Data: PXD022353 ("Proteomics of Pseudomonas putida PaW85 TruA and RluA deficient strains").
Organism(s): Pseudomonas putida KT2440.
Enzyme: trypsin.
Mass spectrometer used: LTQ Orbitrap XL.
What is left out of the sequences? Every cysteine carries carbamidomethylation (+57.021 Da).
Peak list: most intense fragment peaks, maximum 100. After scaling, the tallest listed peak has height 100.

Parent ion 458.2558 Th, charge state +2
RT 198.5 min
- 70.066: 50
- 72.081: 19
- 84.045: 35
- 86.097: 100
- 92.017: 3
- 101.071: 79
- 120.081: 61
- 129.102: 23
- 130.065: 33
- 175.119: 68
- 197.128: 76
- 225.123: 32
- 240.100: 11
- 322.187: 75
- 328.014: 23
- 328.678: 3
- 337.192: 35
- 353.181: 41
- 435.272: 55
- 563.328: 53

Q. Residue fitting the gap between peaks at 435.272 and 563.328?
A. The distance between the peaks is 128.056, which fits the residue mass of glutamine (Q), 128.059.

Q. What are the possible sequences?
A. [-17.0265]-QLQQLFR (high)

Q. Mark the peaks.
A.
175.119 y1 +R
322.187 y2 +F
435.272 y3 +L
563.328 y4 +Q
225.123 b2 +[-17.0265]-QL
353.181 b3 +Q
84.045 a1
197.128 a2
86.097 imm L/I
101.071 imm Q
120.081 imm F

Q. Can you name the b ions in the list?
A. b2 and b3.